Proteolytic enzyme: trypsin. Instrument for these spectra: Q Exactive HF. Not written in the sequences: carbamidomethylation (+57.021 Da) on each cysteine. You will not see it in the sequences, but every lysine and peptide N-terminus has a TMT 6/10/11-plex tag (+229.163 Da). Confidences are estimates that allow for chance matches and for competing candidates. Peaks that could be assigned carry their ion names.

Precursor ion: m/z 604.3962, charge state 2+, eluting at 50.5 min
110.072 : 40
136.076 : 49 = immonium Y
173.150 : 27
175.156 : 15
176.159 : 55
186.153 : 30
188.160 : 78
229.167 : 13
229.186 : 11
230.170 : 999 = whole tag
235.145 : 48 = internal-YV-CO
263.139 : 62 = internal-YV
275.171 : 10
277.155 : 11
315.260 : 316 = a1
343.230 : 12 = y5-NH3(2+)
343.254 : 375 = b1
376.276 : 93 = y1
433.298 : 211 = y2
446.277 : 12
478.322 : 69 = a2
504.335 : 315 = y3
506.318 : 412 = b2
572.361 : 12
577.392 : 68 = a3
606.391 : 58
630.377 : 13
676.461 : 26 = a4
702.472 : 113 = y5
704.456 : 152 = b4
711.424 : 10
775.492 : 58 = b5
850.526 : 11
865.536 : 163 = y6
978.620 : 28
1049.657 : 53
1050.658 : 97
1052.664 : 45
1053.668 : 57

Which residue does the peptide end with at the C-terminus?
K, that is, lysine.

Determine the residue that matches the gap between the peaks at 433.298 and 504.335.
The difference is 71.037, which corresponds to alanine (A), residue mass 71.037.

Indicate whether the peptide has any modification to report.
No.

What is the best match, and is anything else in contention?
{"IYVVAGK": "98%"}

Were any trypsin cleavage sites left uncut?
The peptide contains none.

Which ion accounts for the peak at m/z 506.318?
m/z: 506.318 | Ion: b2 | Description: the first 2 residues (IY), charge 1+

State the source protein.
Kelch-like protein 41 (Klhl41, A2AUC9), residues 400 to 406.